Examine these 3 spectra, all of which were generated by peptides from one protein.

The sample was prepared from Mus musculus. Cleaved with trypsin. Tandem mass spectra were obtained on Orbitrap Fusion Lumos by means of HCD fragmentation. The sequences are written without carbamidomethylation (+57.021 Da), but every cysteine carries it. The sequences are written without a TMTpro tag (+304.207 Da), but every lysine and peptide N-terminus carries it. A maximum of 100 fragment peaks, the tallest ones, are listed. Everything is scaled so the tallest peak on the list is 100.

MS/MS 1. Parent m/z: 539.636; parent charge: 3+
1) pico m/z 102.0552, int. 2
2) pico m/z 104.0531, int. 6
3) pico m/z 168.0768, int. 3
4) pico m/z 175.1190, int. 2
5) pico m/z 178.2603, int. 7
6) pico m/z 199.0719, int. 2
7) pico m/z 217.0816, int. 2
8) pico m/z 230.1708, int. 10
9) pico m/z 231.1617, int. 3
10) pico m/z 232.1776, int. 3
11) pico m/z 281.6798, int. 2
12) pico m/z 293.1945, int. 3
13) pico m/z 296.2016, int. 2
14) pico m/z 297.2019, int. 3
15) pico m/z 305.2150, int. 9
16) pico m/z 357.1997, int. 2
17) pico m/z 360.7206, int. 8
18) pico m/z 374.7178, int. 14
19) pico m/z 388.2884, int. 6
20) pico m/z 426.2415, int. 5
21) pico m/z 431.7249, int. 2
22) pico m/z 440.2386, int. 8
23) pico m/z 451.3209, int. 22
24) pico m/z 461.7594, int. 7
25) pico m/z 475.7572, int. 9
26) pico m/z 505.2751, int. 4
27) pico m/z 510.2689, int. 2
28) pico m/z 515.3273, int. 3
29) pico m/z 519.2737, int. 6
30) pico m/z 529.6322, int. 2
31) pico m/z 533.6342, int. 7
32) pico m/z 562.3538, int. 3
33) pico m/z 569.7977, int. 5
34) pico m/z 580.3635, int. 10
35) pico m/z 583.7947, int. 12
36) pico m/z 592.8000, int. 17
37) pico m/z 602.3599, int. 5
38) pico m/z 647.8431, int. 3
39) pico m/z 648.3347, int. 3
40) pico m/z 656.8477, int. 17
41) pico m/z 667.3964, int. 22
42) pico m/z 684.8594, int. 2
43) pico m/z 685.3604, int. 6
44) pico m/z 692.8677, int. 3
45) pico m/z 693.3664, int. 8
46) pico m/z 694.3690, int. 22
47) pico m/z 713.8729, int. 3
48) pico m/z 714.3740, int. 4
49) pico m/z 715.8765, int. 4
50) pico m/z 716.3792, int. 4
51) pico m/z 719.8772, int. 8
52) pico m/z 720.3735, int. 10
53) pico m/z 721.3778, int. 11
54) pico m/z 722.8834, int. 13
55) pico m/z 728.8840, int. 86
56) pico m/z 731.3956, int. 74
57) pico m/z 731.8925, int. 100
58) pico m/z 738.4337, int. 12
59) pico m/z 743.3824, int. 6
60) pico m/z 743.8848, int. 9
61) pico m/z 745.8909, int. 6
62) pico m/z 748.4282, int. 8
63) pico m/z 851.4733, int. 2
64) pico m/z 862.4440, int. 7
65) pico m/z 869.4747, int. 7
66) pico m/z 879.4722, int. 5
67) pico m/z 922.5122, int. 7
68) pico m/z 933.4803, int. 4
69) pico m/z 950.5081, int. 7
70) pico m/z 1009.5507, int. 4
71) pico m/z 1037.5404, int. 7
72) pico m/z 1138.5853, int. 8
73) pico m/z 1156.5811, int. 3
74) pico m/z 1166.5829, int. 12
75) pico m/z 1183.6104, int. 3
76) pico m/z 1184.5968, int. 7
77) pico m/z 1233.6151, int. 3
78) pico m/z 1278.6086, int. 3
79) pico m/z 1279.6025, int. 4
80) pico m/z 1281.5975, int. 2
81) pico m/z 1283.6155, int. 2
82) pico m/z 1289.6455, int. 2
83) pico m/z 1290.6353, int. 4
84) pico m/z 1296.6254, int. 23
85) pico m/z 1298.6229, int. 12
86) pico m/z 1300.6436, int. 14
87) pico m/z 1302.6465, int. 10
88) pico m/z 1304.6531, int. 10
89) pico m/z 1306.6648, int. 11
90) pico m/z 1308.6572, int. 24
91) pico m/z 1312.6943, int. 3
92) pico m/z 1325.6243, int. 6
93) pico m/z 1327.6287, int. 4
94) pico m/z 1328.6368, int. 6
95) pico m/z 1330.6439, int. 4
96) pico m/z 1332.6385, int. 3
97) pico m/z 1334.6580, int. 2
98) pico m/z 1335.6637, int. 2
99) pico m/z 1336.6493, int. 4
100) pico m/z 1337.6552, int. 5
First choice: RASEMASEK, firm
Ion assignments: 102.0552 = imm. E, 104.0531 = imm. M, 231.1617 = b1++, 281.6798 = y2-H2O++, 305.2150 = tag ion, 374.7178 = b4++, 431.7249 = b5-NH3++, 440.2386 = b5++, 451.3209 = y1+, 475.7572 = b6++, 510.2689 = b7-H2O++, 515.3273 = b2-NH3+, 519.2737 = b7++, 533.6342 = prec-H2O+++, 562.3538 = y2-H2O+, 569.7977 = y8-H2O++, 580.3635 = y2+, 583.7947 = b8++, 602.3599 = b3-NH3+, 667.3964 = y3+, 731.3956 = b4-NH3+, 738.4337 = y4+, 748.4282 = b4+, 851.4733 = a5+, 862.4440 = b5-NH3+, 869.4747 = y5+, 879.4722 = b5+, 922.5122 = a6+, 933.4803 = b6-NH3+, 950.5081 = b6+, 1009.5507 = a7+, 1037.5404 = b7+, 1138.5853 = y8-H2O+, 1156.5811 = y8+, 1166.5829 = b8+

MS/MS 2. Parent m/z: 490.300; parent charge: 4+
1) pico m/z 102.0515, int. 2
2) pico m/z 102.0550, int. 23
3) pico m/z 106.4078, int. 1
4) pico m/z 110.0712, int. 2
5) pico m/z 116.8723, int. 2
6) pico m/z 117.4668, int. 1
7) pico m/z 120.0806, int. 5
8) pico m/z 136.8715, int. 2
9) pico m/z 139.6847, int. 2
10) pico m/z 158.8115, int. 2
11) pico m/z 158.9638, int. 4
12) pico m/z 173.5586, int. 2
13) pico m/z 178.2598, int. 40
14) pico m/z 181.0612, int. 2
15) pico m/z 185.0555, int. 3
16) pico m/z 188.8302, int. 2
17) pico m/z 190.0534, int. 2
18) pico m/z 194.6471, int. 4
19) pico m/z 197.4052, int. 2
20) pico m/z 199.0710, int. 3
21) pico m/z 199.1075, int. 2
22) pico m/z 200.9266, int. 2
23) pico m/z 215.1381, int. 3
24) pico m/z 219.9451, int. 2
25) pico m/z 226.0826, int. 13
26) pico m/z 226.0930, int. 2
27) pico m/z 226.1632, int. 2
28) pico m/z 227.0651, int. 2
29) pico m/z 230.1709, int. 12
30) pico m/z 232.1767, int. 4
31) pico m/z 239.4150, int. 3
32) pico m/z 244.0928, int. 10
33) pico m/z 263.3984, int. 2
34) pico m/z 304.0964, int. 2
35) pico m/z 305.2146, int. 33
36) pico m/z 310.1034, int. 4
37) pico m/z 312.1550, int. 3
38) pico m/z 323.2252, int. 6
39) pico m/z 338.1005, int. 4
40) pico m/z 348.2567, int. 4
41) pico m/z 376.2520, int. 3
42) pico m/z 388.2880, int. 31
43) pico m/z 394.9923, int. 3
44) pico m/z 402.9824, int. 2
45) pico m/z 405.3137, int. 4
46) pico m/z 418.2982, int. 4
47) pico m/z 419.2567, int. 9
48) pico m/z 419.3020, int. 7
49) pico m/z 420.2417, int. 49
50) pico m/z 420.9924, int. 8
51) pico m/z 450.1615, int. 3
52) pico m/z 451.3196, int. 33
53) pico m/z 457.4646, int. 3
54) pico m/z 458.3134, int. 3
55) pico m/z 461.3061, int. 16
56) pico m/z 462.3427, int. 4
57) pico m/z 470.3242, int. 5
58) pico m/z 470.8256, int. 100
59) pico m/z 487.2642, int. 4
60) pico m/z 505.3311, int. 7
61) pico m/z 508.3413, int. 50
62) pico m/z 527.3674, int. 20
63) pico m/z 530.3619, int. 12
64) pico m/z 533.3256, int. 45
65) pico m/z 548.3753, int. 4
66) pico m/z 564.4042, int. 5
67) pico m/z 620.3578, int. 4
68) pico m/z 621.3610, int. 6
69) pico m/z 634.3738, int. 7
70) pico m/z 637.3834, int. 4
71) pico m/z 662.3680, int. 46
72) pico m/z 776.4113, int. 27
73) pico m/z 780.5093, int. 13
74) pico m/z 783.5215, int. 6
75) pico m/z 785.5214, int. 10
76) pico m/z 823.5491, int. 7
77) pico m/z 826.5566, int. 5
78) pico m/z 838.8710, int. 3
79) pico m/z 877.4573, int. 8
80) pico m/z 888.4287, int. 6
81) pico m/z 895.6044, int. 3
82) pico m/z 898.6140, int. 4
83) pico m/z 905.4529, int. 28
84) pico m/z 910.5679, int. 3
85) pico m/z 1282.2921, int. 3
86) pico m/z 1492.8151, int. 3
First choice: DLENEIKGK, firm
Ion assignments: 102.0550 = imm. E, 226.0826 = int EN-H2O, 226.1632 = y1++, 244.0928 = int EN, 305.2146 = tag ion, 420.2417 = b1+, 451.3196 = y1+, 470.8256 = y3++, 505.3311 = a2+, 508.3413 = y2+, 527.3674 = y4++, 533.3256 = b2+, 634.3738 = a3+, 662.3680 = b3+, 776.4113 = b4+, 877.4573 = a5+, 888.4287 = b5-NH3+, 905.4529 = b5+

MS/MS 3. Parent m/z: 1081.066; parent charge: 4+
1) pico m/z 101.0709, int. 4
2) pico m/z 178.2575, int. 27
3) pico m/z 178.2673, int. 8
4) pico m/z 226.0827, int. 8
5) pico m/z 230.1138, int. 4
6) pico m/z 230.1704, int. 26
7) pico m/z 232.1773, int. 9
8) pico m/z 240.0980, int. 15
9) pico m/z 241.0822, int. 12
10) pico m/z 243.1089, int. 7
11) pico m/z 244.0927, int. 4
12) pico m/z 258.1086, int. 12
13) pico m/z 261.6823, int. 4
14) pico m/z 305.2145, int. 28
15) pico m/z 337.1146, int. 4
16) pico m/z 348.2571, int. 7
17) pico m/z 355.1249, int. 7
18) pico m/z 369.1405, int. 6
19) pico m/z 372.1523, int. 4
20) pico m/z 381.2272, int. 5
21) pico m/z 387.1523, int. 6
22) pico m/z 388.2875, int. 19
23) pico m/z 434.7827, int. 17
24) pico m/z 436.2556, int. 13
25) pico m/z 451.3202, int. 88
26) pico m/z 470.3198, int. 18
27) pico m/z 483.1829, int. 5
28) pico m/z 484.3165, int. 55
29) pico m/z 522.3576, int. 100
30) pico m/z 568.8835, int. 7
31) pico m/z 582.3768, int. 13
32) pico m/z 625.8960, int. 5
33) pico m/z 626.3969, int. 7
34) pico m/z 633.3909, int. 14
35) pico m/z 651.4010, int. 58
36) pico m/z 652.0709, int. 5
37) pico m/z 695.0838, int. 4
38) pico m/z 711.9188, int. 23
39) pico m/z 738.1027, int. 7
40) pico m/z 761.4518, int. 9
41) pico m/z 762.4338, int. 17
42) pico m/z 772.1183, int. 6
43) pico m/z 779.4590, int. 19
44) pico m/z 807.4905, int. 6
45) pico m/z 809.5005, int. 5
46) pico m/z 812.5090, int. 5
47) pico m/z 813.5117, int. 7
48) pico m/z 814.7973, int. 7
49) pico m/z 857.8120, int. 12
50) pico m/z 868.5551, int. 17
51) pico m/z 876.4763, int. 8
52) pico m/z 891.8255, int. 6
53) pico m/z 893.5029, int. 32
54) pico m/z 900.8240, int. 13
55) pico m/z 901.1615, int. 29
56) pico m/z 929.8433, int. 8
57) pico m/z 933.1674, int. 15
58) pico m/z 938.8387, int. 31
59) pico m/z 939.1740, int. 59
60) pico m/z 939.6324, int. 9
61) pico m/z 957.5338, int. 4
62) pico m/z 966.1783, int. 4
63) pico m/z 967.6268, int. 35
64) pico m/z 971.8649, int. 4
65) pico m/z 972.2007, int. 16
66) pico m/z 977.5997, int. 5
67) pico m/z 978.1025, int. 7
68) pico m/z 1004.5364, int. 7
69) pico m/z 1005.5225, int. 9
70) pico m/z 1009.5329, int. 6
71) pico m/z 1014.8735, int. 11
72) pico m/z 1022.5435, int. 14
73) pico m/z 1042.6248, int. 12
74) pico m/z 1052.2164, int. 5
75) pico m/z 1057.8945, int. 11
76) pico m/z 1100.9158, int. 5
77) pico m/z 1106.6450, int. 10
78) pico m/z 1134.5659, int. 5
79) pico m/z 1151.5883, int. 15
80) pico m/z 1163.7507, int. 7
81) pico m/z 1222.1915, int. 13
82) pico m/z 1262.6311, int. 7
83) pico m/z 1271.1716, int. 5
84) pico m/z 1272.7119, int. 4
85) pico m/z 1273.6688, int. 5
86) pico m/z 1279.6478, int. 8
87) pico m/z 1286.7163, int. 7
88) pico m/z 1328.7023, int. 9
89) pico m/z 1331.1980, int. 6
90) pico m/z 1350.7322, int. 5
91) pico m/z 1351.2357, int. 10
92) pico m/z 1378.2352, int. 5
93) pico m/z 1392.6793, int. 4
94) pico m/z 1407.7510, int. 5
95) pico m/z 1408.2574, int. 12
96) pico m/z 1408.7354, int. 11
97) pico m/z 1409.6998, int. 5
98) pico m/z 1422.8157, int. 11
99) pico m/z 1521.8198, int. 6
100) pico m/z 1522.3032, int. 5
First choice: MKVPVSGDVKEETEEENVEQEENQEAK, firm
Ion assignments: 101.0709 = imm. Q, 226.0827 = int EN-H2O, 230.1138 = int EQ-CO, 240.0980 = int EQ-H2O, 243.1089 = int NQ, 244.0927 = int EN, 258.1086 = int EQ, 261.6823 = y2++, 305.2145 = tag ion, 369.1405 = int EQE-H2O, 372.1523 = int ENQ, 381.2272 = y4-H2O++, 387.1523 = int EQE, 434.7827 = b2++, 436.2556 = b1+, 451.3202 = y1+, 484.3165 = b3++, 522.3576 = y2+, 582.3768 = b5++, 625.8960 = b6++, 633.3909 = y3-H2O+, 651.4010 = y3+, 652.0709 = b10+++, 695.0838 = b11+++, 711.9188 = b8++, 738.1027 = b12+++, 761.4518 = b9++, 762.4338 = y4-NH3+, 779.4590 = y4+, 814.7973 = b14+++, 857.8120 = b15+++, 868.5551 = b2+, 876.4763 = y5-NH3+, 893.5029 = y5+, 900.8240 = b16+++, 901.1615 = b16+++ 13C, 938.8387 = b17+++, 939.1740 = b17+++ 13C, 939.6324 = a3+, 967.6268 = b3+, 971.8649 = b18+++, 977.5997 = b10++, 978.1025 = b10++ 13C, 1004.5364 = y6-H2O+, 1005.5225 = y6-NH3+, 1014.8735 = b19+++, 1022.5435 = y6+, 1106.6450 = b12++, 1134.5659 = y7-NH3+, 1151.5883 = y7+, 1163.7507 = b5+, 1279.6478 = y8+, 1350.7322 = b16++, 1351.2357 = b16++ 13C, 1407.7510 = b17++, 1408.2574 = b17++ 13C, 1422.8157 = b8+, 1521.8198 = b19++

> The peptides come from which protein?
Nebulette (Nebl, Q0II04).

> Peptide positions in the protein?
MKVPVSGDVKEETEEENVEQEENQEAK (1-27), DLENEIKGK (380-388), RASEMASEK (404-412).

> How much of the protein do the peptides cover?
They cover 45 of 452 residues (10%).